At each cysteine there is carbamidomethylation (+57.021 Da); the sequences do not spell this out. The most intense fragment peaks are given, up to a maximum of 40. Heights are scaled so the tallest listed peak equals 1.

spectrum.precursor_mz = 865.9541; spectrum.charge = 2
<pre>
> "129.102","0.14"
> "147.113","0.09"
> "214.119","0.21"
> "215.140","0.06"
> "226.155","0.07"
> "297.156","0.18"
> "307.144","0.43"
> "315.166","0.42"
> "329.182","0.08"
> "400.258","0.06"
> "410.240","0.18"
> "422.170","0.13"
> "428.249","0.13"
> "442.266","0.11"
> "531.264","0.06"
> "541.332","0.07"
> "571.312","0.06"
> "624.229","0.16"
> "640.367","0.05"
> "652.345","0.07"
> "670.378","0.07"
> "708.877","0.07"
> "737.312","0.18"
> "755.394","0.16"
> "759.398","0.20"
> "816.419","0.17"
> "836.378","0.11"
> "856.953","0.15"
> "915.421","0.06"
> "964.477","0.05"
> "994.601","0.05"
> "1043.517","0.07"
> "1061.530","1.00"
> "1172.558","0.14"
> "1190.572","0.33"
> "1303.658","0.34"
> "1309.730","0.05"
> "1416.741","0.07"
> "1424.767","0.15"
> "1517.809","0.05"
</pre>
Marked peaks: 147.113: y_1 | 307.144: y_2 | 422.170: y_3 | 624.229: y_5 | 737.312: y_6 | 836.378: y_7 | 964.477: y_8 | 1061.530: y_9 | 531.264: y_9 2+ | 1190.572: y_10 | 1303.658: y_11 | 1416.741: y_12 | 708.877: y_12 2+ | 759.398: y_13 2+ | 816.419: y_14 2+ | 214.119: b_2 | 315.166: b_3 | 428.249: b_4 | 541.332: b_5 | 670.378: b_6 | 994.601: b_9 | 1309.730: b_12 | 1424.767: b_13 | 129.102: y_1-H2O | 1043.517: y_9-H2O | 1172.558: y_10-H2O | 297.156: b_3-H2O | 410.240: b_4-H2O | 400.258: a_4 | 856.953: parent-H2O 2+ | 215.140: int. TL | 226.155: int. PK | 329.182: int. NTL | 442.266: int. NTLL | 640.367: int. PKVLSD
Peptide matches:
  VNTLLEPKVLSDDCK 99%
Calculated mass: 1729.8920 Da
Mass error: +0.9 ppm
Intensity explained: 94%
Neutral mass: 1729.894 Da

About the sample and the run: The sample: run type: standard. Fragmented by HCD. These are synthetic peptides, not a digest.